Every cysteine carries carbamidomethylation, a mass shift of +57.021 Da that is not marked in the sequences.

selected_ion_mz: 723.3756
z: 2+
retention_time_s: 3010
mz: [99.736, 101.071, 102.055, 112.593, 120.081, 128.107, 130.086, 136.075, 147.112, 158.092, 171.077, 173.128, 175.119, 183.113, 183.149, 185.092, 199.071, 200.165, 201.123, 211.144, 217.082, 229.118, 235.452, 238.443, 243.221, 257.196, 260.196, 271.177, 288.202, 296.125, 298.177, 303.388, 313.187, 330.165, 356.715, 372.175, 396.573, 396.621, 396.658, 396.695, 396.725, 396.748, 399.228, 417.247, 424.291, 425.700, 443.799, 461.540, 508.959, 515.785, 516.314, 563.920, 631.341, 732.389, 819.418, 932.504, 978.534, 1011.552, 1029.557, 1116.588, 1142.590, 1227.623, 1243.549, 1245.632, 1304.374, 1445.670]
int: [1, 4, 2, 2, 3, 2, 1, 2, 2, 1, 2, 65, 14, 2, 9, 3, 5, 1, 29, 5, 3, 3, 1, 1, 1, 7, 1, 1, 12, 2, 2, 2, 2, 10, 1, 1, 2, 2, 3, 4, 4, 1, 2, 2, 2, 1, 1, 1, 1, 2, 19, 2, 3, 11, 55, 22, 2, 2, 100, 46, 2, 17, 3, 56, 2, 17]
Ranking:
#1 TVESPLSTDVEIR, probability 99%
Mods: none
Formula: C61H104N16O24
Error: -3.0 ppm
Bond coverage: 11 of 12
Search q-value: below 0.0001
Species: Schistosoma mansoni
Neutral mass: 1444.737 Da
Annotated peaks:
ion	m/z
y(1)	175.119
y(2)	288.202
y(3)	417.247
y(4)	516.314
y(5)	631.341
y(6)	732.389
y(7)	819.418
y(8)	932.504
y(9)	1029.557
y(10)	1116.588
y(11)	1245.632
b(2)	201.123
b(3)	330.165
y(1)-NH3	158.092
y(2)-NH3	271.177
y(9)-H2O	1011.552
y(11)-H2O	1227.623
b(2)-H2O	183.113
a(2)	173.128
int PL-CO	183.149
int SP	185.092
int ES-H2O	199.071
int PL	211.144
int ES	217.082
int VE	229.118
int SPL	298.177
E immonium	102.055

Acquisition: Organism: Schistosoma mansoni. Conditions of this sample: material: esophageal fragment of adult worm; time: adult, 45 days after mouse infection. The protease here was trypsin. Mass spectrometer: Q Exactive HF.